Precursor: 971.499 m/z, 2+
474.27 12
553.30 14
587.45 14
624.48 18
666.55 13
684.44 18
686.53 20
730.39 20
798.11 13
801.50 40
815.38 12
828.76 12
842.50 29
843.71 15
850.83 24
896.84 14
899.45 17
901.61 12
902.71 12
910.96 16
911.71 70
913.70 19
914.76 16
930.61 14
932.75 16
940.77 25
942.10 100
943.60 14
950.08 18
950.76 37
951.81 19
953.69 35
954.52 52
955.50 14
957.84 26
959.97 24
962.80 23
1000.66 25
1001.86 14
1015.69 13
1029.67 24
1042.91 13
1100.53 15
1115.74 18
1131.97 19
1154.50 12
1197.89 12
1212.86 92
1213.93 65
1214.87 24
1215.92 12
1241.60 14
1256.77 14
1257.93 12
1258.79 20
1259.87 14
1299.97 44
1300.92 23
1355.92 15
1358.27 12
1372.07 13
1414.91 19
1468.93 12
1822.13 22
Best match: LEVWDSPN[Deamidated]SAGVVIDAIR
Estimated confidence: 98%
Modifications: deamidation on N8
Molecular formula: C86H136N22O29
Calculated monoisotopic mass: 1940.9844 Da
Matched intensity: 38%
Cleavages seen: 11 of 17
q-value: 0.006
Neutral mass: 1940.983 Da
Stretches of unproven order: L1-E2, V3-W4, G11-V12, D15-R18
Assignments:
474.27,y4
587.45,y5
686.53,y6
842.50,y8
913.70,y9
1000.66,y10
1115.74,y11
1212.86,y12
1299.97,y13
1414.91,y14
850.83,y16(2+)
730.39,b6
1029.67,b9
1100.53,b10
1256.77,b12
1355.92,b13
1468.93,b14
962.80,precursor-H2O(2+)
1001.86,y10 M+1
1213.93,y12 M+1
1257.93,b12 M+1
1300.92,y13 M+1

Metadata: The sample: organism: Homo sapiens; material: ancient dental calculus; protein fraction: insoluble (GuHCl). Enzymatic digestion was performed using trypsin. MS2 resolution: low (0.5 m/z tolerance).